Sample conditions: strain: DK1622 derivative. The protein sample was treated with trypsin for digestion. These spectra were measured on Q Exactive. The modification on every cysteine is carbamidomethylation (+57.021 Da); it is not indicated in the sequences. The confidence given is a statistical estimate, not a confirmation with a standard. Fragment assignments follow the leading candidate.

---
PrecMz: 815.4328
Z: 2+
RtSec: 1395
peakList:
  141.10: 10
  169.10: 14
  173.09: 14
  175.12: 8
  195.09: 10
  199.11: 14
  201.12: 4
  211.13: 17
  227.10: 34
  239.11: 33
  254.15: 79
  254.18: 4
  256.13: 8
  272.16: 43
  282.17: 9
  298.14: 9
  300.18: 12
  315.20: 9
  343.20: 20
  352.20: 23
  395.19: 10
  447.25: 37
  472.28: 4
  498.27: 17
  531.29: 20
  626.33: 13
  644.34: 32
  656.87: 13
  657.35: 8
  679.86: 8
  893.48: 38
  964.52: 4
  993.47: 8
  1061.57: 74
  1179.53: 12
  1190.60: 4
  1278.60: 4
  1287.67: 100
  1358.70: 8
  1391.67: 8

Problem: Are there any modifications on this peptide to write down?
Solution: Nope.

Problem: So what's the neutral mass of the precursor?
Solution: Using (m/z − 1.00728) × 2, the mass is 1628.851 Da.

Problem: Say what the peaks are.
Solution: internal AP-CO at 141.10 | internal AP at 169.10 | b2 at 173.09 | y1 at 175.12 | internal PE-CO at 199.11 | internal TV at 201.12 | internal PE at 227.10 | b3-H2O at 254.15 | b3 at 272.16 | internal APE at 298.14 | a4 at 315.20 | b4 at 343.20 | internal APEP at 395.19 | y8++ at 447.25 | y4 at 498.27 | y10++ at 531.29 | y5 at 626.33 | y12++ at 644.34 | y13++ at 679.86 | y8 at 893.48 | y9 at 964.52 | y10 at 1061.57 | y11 at 1190.60 | y12 at 1287.67 | b14 at 1358.70

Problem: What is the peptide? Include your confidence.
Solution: ATVAPEPAPAVQPEPR - high

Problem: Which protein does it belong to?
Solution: Vitamin B12-dependent ribonucleotide reductase (MXAN_2925, Q1D887), residues 726 to 741.

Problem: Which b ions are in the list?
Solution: b2, b3, b4 and b14.